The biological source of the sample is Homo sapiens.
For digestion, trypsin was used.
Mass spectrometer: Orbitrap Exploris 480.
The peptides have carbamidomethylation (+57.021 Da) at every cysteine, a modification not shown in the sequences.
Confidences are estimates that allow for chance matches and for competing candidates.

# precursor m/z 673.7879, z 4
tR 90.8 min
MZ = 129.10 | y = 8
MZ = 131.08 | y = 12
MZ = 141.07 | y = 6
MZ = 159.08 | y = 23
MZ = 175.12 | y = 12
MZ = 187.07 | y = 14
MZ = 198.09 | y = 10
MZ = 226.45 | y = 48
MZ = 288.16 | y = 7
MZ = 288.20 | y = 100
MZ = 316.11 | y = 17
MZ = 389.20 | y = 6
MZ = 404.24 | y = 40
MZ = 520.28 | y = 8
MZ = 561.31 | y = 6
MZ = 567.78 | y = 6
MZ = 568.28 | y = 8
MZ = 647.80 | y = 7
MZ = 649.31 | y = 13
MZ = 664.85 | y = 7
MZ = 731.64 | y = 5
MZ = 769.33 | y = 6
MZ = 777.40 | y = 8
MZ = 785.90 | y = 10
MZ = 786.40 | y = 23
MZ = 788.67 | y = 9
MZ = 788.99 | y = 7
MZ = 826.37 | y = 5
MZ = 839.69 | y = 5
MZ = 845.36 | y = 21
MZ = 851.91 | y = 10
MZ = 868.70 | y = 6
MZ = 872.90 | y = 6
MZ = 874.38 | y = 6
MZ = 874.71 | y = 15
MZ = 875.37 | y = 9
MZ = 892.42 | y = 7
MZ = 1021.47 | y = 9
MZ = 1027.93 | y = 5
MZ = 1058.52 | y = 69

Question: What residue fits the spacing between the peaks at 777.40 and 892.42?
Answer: Spacing 115.02 -> aspartate (D), residue mass 115.03.

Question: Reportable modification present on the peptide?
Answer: Negative.

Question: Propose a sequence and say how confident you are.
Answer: ASGLGDHCEDINECLEDKSVCQR
Chance of being right: 99%

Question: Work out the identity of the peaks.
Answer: y(1)+ = 175.12, y(5)+ = 649.31, y(6)+ = 777.40, y(6)++ = 389.20, y(7)+ = 892.42, y(8)+ = 1021.47, y(9)++ = 567.78, y(10)++ = 647.80, y(12)++ = 769.33, y(16)++ = 1027.93, y(19)+++ = 788.67, y(20)+++ = 826.37, y(21)+++ = 845.36, y(22)+++ = 874.38, b(2)+ = 159.08, b(2)-H2O+ = 141.07, b(3)-H2O+ = 198.09, a(2)+ = 131.08, y(22)+++ 13C = 874.71

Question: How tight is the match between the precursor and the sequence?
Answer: Referenced to the computed m/z of 673.7904, the error is -3.6 ppm.

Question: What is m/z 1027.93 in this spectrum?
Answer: m/z 1027.93: y(16)++, the last 16 residues (CEDINECLEDKSVCQR), charge 2+.